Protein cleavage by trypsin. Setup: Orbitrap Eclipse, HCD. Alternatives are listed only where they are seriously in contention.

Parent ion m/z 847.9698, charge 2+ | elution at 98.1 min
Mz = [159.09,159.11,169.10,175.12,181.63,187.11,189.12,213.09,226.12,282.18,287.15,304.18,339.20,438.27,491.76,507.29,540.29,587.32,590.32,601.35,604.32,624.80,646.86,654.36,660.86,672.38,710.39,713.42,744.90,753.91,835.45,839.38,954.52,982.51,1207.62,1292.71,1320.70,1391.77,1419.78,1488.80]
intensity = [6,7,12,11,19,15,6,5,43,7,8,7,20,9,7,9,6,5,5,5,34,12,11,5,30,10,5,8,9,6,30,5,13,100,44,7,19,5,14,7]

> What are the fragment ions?
189.12	y2
713.42	y7
304.18	b2
601.35	b5
672.38	b6
835.45	b7
982.51	b8
491.76	b8 2+
540.29	b9 2+
1207.62	b10
604.32	b10 2+
1320.70	b11
660.86	b11 2+
1419.78	b12
710.39	b12 2+
753.91	b13 2+
287.15	b2-NH3
1488.80	b13-H2O
744.90	b13-H2O 2+
954.52	a8
1292.71	a11
159.11	internal VS-CO
169.10	internal VS-H2O
187.11	internal VS
226.12	internal PQ
339.20	internal PQI
438.27	internal PQIV

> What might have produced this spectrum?
FRPSIAYFPQIVSVA
Confidence in the match: 99%
Next best: none close

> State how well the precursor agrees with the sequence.
That is an error of +3.5 ppm, since the calculated m/z is 847.9669.

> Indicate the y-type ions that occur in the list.
y2 and y7.